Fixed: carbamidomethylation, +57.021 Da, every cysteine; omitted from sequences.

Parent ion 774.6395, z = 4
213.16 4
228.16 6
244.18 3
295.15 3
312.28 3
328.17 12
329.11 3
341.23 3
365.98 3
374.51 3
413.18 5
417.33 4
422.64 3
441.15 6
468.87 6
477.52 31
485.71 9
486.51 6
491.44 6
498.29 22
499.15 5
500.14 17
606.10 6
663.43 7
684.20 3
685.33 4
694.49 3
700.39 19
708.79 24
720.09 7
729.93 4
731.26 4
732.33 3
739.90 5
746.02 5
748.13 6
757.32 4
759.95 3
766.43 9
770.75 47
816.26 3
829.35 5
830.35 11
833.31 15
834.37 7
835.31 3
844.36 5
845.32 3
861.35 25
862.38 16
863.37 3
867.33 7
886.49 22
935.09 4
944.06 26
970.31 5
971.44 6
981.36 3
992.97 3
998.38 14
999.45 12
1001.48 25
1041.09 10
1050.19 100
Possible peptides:
  QGYRENLHPDDLIEGYRELLADSVHR	0.90
Calculated monoisotopic mass: 3094.5221 Da; Precursor mass error: +2.2 ppm; Explained intensity: 32%; Backbone bonds with an ion: 8 of 25; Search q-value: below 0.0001; Protein match: Asparagine synthetase [glutamine-hydrolyzing] 2 (asnH, P42113); Protein's organism: Bacillus subtilis; Neutral mass: 3094.529 Da; Residues whose order the peaks leave open: Q1-L7, D10-L12, I13-E14, G15-L20, A21-D22, S23-V24, H25-R26
Interpreted peaks: [(1001.48, "y17++"), (861.35, "b7"), (708.79, "y12++"), (498.29, "y4"), (700.39, "y18+++"), (500.14, "b8++"), (862.38, "b7 iso1"), (833.31, "a7"), (998.38, "b8"), (499.15, "y4 iso1"), (844.36, "b7-NH3"), (829.35, "y14++"), (731.26, "b6-NH3"), (684.20, "y6"), (845.32, "b7-NH3 iso1"), (295.15, "y2-NH3"), (312.28, "y2"), (981.36, "b8-NH3")]

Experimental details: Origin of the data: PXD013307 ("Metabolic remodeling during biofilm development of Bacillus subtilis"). Sample source (organism): Bacillus subtilis subsp. subtilis NCIB 3610 = ATCC 6051 = DSM 10. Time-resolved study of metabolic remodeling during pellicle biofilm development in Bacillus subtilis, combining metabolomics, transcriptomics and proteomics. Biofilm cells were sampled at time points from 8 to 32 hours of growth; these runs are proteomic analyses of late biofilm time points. The sample: strain: NCIB 3610; material: pellicle biofilm cells; time: 28 h. For digestion, trypsin was used. MS/MS fragmentation: HCD. The fragment scans are low resolution (about ±0.5 m/z).